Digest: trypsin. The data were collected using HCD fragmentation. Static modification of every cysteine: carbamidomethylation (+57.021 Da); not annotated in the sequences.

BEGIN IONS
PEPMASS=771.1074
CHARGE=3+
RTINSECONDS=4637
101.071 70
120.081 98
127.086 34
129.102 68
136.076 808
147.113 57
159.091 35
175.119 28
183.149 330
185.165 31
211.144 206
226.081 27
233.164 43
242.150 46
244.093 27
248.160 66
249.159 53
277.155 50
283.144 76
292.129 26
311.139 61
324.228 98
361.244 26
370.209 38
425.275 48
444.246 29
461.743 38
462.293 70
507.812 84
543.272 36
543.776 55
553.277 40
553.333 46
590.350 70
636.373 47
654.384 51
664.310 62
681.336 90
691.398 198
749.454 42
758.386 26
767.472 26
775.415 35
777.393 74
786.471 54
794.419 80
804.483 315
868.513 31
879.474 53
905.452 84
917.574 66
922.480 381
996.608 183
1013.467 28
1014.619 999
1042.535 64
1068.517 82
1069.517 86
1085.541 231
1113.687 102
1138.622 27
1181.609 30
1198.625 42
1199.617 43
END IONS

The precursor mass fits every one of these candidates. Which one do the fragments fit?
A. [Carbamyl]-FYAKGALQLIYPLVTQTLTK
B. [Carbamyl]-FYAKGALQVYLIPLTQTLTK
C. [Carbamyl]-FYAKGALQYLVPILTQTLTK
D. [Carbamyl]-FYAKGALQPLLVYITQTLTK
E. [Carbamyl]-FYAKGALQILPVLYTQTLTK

Answer: C
The counts of b and y ions that match are 11 for A, 14 for B, 19 for C, 12 for D and 11 for E.

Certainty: high, 99%
What each peak is: 1014.62 -> y9; 136.08 -> imm(Y); 922.48 -> b8; 183.15 -> internal-PI-CO; 804.48 -> y7; 1085.54 -> b9; 211.14 -> internal-PI; 691.40 -> y6; 996.61 -> y9-H2O; 1113.69 -> y10; 120.08 -> imm(F); 324.23 -> internal-PIL; 681.34 -> b6; 1069.52 -> b9-NH3 isotope; 507.81 -> y9++; 905.45 -> b8-NH3; 1068.52 -> b9-NH3; 794.42 -> b7; 777.39 -> b7-NH3; 590.35 -> y5; 462.29 -> y4; 101.07 -> imm(Q); 129.10 -> y1-H2O; 248.16 -> y2; 917.57 -> y8; 664.31 -> b6-NH3; 147.11 -> y1; 786.47 -> y7-H2O; 249.16 -> internal-YL-CO; 654.38 -> internal-PILTQT; 277.16 -> internal-YL; 425.28 -> internal-PILT; 242.15 -> internal-LQ; 553.33 -> internal-PILTQ; 1198.63 -> b10; 553.28 -> b4; 461.74 -> b8++; 370.21 -> internal-GALQ; 543.27 -> b9++; 1181.61 -> b10-NH3; 444.25 -> internal-LTQT; 361.24 -> y3; 292.13 -> internal-QY